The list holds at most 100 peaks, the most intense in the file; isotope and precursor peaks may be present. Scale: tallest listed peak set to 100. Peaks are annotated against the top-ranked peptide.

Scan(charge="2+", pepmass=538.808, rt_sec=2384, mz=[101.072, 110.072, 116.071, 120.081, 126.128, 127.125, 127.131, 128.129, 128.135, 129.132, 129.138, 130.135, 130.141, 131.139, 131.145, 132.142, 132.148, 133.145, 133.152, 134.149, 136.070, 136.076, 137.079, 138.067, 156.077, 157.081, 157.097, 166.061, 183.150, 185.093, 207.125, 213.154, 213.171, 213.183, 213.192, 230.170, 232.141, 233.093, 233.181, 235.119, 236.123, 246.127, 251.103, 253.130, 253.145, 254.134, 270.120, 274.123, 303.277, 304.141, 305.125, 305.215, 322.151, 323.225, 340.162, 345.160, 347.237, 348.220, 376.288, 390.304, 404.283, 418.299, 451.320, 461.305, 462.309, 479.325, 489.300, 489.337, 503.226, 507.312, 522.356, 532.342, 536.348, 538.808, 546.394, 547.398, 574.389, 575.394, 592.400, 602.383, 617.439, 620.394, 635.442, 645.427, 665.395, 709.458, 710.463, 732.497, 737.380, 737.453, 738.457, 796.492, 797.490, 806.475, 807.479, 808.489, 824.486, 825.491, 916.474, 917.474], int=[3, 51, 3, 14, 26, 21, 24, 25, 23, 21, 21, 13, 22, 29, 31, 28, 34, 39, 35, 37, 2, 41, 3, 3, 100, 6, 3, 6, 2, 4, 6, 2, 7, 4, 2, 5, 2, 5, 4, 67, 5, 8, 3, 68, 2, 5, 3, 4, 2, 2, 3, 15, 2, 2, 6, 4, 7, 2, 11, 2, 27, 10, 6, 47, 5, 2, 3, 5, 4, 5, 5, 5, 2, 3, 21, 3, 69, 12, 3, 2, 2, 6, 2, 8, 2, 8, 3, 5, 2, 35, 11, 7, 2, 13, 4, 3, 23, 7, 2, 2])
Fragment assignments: 110.072 immonium H, 126.128 reporter ion, 127.125 reporter ion, 127.131 reporter ion, 128.129 reporter ion, 128.135 reporter ion, 129.132 reporter ion, 129.138 reporter ion, 130.135 reporter ion, 130.141 reporter ion, 131.139 reporter ion, 131.145 reporter ion, 132.142 reporter ion, 132.148 reporter ion, 133.145 reporter ion, 133.152 reporter ion, 134.149 reporter ion, 136.076 immonium Y, 137.079 immonium Y 13C, 138.067 y1-H2O, 156.077 y1, 157.081 y1 13C, 157.097 int SP-CO, 185.093 int SP, 233.093 int YS-H2O, 235.119 y2-H2O, 236.123 y2-H2O 13C, 251.103 int YS, 253.130 y2, 254.134 y2 13C, 305.215 intact tag, 322.151 y3-H2O, 340.162 y3, 376.288 a1, 404.283 b1, 461.305 b2, 462.309 b2 13C, 503.226 y4, 538.808 prec++, 546.394 a3, 547.398 a3 13C, 574.389 b3, 575.394 b3 13C, 709.458 a4, 710.463 a4 13C, 737.453 b4, 738.457 b4 13C, 796.492 a5, 797.490 a5 13C, 806.475 b5-H2O, 807.479 b5-H2O 13C, 808.489 b5-H2O 13C2, 824.486 b5, 825.491 b5 13C
Best candidate: [TMTpro]-VGIYSPH
Confidence: very strong, 98%
Molecular formula: C44[13C]7H78N10[15N]2O13 | Calculated monoisotopic mass: 1075.5987 Da | Source protein: NIF3-like protein 1 (NIF3L1, Q9GZT8) | Protein positions: 121-127 | Precursor neutral mass: 1075.601 Da | Peptide ends: one end was not made by the enzyme

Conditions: Sample: Homo sapiens. The sample: material: cells; health: childhood B cell precursor acute lymphoblastic leukemia; extract: soluble protein after heat treatment; fraction: 55. Peptides were generated by digestion with trypsin. Spectra were acquired by HCD fragmentation; the instrument was Q Exactive HF.